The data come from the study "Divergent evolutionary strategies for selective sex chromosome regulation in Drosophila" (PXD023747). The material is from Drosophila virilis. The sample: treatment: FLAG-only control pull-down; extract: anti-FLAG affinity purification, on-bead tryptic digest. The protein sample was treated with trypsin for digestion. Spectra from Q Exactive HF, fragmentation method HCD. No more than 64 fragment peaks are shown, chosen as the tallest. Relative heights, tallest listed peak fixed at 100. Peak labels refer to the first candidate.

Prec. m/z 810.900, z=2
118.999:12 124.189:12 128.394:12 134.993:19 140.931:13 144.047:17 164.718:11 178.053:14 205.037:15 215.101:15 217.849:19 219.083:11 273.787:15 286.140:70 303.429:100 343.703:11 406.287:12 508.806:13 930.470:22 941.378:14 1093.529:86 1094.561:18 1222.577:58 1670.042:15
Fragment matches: 930.470: y(8), 1093.529: y(9) +Y, 1222.577: y(10) +E, 215.101: b(2) +VD, 286.140: b(3) +A
Potential peptides:
* VDALEYNDINAEVR [0.90]
Elemental formula: C69H109N19O26; Intensity explained: 41%; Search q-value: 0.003; Precursor neutral mass: 1619.785 Da; Residues the ladder does not order: V1-D2, N7-R14